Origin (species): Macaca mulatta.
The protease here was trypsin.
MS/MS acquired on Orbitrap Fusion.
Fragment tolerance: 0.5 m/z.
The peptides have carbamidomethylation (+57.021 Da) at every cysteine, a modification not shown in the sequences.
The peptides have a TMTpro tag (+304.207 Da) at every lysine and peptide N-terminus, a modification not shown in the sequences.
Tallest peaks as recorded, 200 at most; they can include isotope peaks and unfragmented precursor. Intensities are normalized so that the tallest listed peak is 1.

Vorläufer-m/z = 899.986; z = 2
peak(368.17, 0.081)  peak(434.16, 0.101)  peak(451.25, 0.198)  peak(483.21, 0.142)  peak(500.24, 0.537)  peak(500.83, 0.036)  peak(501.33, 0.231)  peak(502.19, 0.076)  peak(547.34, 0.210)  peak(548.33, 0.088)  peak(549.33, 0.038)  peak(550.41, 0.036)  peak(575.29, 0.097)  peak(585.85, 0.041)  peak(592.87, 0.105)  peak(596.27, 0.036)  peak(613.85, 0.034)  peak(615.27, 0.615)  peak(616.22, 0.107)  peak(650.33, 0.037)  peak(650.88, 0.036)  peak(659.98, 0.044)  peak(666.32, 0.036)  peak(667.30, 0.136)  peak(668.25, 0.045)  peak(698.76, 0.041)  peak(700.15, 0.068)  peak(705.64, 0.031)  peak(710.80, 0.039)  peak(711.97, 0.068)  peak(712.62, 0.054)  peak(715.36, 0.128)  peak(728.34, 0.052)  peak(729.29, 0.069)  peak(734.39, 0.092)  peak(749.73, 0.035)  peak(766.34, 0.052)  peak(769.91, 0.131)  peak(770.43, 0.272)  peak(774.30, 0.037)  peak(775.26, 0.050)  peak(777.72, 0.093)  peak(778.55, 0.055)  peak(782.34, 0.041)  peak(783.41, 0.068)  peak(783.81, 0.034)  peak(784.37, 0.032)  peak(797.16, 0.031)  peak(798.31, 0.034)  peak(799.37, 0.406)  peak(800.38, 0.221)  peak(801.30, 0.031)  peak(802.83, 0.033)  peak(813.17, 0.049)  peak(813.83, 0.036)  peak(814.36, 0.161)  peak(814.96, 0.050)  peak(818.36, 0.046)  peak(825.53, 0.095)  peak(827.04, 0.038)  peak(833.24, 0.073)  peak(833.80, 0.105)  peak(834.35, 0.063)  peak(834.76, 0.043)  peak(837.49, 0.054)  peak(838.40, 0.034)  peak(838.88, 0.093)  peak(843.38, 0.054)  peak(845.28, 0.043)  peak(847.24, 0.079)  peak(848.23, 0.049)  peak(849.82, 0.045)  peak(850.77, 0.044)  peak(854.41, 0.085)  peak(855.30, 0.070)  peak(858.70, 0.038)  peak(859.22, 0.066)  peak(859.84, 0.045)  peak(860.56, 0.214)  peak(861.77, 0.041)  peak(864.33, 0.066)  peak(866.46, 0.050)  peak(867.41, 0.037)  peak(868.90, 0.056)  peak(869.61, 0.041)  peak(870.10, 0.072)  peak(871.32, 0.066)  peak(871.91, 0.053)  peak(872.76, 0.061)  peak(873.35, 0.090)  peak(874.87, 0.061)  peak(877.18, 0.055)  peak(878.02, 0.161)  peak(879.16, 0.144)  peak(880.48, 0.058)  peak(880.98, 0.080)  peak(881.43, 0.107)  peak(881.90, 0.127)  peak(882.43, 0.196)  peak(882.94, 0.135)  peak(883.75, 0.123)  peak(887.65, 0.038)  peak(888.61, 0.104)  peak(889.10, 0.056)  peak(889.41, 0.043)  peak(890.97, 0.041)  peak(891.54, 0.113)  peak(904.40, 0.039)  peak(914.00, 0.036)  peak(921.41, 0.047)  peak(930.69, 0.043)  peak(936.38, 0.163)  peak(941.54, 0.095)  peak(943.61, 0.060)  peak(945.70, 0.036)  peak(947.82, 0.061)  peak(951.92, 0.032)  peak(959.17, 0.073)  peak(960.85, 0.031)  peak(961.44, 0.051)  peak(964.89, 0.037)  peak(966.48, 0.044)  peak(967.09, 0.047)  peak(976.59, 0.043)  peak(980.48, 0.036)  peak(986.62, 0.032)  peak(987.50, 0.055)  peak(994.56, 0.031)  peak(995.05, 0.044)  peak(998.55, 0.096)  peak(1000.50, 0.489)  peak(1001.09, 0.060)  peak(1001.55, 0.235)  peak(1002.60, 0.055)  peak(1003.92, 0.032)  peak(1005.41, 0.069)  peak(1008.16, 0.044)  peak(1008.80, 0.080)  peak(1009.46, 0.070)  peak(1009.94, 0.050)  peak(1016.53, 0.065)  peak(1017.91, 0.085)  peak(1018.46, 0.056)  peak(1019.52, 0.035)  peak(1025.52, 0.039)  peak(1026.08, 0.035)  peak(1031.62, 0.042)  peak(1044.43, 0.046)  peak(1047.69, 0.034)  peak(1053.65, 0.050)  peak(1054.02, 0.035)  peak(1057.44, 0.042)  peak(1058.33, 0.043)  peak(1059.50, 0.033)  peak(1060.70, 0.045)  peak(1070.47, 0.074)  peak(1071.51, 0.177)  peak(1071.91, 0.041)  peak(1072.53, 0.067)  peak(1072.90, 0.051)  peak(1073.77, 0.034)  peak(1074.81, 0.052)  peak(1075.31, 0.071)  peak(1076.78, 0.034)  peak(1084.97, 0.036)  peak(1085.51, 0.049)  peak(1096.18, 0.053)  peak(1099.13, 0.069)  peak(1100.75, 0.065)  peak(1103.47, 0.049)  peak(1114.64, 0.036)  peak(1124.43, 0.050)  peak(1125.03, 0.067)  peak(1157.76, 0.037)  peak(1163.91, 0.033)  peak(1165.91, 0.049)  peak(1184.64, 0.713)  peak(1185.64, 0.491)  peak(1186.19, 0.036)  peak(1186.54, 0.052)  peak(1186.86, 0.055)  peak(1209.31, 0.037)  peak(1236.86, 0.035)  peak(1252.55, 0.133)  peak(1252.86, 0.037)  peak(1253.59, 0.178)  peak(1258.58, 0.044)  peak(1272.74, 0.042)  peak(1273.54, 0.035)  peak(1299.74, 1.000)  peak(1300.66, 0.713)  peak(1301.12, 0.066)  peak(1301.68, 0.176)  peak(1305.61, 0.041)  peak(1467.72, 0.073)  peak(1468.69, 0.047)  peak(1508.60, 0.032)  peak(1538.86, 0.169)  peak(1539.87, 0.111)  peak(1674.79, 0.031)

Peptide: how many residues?
It contains 14 residues.

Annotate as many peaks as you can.
y5: 500.24
y6: 615.27
y7: 728.34
y8: 799.37
y12: 1252.55
b1: 434.16
b2: 547.34
b4: 715.36
b6: 1000.50
b7: 1071.51
b8: 1184.64
b9: 1299.74
b11: 1467.72
b12: 1538.86
y5-NH3: 483.21
y8-NH3: 782.34
y9-H2O: 880.48
y9-NH3: 881.43
b2 13C: 548.33
y6 13C: 616.22
y8 13C: 800.38
b8 13C: 1185.64
b9 13C: 1300.66
b11 13C: 1468.69
b12 13C: 1539.87

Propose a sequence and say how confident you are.
EIPAWVALDPAAQN
Probability correct: 99%

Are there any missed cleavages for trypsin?
None.

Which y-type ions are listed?
y5, y6, y7, y8 and y12.

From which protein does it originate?
Zinc-alpha-2-glycoprotein (AZGP1, F6YWS9), residues 150 to 163.